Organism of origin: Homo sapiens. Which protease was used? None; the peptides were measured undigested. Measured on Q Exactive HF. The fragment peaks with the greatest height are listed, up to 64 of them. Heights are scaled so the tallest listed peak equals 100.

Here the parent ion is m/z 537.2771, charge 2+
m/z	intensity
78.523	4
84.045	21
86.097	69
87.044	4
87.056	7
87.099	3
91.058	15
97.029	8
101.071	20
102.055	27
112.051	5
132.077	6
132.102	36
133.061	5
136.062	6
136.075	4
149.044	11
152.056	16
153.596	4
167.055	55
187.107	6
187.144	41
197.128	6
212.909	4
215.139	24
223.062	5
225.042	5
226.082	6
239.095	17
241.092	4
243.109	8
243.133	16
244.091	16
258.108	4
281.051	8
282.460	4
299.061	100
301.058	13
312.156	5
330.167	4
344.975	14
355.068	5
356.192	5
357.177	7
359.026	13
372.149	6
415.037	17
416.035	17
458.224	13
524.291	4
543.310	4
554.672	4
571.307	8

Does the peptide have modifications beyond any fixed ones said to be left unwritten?
Nope.

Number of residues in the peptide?
It contains 9 residues.

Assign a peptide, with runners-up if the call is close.
TLDQINQEL (prob. 0.99)

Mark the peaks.
132.102 -> y1 +L | 215.139 -> b2 +TL | 330.167 -> b3 +D | 458.224 -> b4 +Q | 571.307 -> b5 +I | 243.133 -> y2-H2O | 197.128 -> b2-H2O | 312.156 -> b3-H2O | 187.144 -> a2 | 543.310 -> a5 | 356.192 -> int QIN | 357.177 -> int LDQ | 372.149 -> int NQE | 84.045 -> immonium E-H2O | 86.097 -> immonium L/I | 87.056 -> immonium N | 101.071 -> immonium Q | 102.055 -> immonium E | 87.099 -> immonium L/I 13C

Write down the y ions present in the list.
y1.

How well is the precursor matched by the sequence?
Compared with the calculated m/z (537.2773), the error amounts to -0.4 ppm.

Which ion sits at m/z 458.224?
mz=458.224; ion=b4; description=the first 4 residues (TLDQ), charge 1+

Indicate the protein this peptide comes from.
E3 ubiquitin-protein ligase RNF213 (RNF213, Q63HN8), residues 1392 to 1400.